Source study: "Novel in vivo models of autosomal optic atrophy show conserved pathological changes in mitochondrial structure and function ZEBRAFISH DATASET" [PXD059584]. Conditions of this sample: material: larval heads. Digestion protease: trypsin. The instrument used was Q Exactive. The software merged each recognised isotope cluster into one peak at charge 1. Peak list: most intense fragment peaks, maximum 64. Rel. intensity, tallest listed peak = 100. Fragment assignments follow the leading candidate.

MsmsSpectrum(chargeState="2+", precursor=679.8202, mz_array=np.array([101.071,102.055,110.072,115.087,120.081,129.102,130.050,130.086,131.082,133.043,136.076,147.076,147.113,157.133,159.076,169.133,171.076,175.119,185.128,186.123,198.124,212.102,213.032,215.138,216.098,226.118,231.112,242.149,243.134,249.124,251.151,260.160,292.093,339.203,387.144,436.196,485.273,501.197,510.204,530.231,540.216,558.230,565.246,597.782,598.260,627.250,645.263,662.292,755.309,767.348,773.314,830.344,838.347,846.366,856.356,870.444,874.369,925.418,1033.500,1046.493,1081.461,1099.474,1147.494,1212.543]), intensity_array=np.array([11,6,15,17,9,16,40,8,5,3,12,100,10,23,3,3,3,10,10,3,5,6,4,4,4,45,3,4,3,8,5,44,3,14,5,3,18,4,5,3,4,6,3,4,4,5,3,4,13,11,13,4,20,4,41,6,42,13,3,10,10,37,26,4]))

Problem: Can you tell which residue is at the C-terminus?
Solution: Residue: glutamine (Q).

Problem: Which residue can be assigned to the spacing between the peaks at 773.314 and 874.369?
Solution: The gap amounts to 101.055; the matching residue is threonine (T) at residue mass 101.048.

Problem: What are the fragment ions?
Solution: y(1) +Q = 147.08; y(2) +I = 260.16; y(4) +PQ = 485.27; b(5) = 558.23; b(6) +S = 645.26; b(7) +Q = 773.31; b(8) +T = 874.37; b(10) +PQ = 1099.47; y(1)-NH3 = 130.05; y(2)-H2O = 242.15; y(2)-NH3 = 243.13; b(5)-H2O = 540.22; b(6)-H2O = 627.25; b(7)-H2O = 755.31; b(8)-H2O = 856.36; b(10)-H2O = 1081.46; b(11)-H2O(2+) = 597.78; a(1) = 102.06; a(2) = 249.12; internal PQ-CO = 198.12; internal SQ = 216.10; internal PQ = 226.12; internal PQI = 339.20; imm(Q) = 101.07; imm(H) = 110.07; imm(F) = 120.08

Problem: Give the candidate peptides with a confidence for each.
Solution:
1. EFGSHSQTPQIQ, probability 0.99